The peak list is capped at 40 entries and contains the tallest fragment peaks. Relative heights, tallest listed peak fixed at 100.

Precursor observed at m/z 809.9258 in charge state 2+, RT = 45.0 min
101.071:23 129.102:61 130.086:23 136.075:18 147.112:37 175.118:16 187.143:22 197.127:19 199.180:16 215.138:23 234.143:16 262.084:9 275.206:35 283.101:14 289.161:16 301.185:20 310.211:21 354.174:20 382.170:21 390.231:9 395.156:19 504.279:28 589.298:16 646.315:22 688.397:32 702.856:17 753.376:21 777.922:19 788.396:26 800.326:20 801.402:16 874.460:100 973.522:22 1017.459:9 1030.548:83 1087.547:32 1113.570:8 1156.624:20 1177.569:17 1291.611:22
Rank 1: ITLNM[+15.9949]GVGEAINDKK
Assignment confidence: 0.99
Formula: C68H119N19O24S
Error: -1.6 ppm
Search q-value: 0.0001
Organism: Vibrio cholerae
Residues whose order the peaks leave open: G8-E9, A10-I11
Fragment assignments: y1 147.112; y2 275.206; y3 390.231; y4 504.279; y6 688.397; y8 874.460; y9 973.522; y10 1030.548; y11 1177.569; y12 1291.611; y13++ 702.856; y14++ 753.376; b2 215.138; b5 589.298; b6 646.315; y1-H2O 129.102; y1-NH3 130.086; b2-H2O 197.127; b3-H2O 310.211; a2 187.143; prec-CH4SO++ 777.922; prec-NH3++ 801.402; int(NM[+15.9949]) 262.084

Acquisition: This one is from Vibrio cholerae O1 biovar El Tor str. N16961. Recorded for this sample: material: cell lysate immunoprecipitate; genotype: wild type with SPA-tagged vcdP over-expression plasmid; treatment: anti-FLAG pull-down; medium: LB; time: mid-log phase. Proteins were proteolysed with trypsin. How were the spectra acquired? On Q Exactive Plus, using HCD.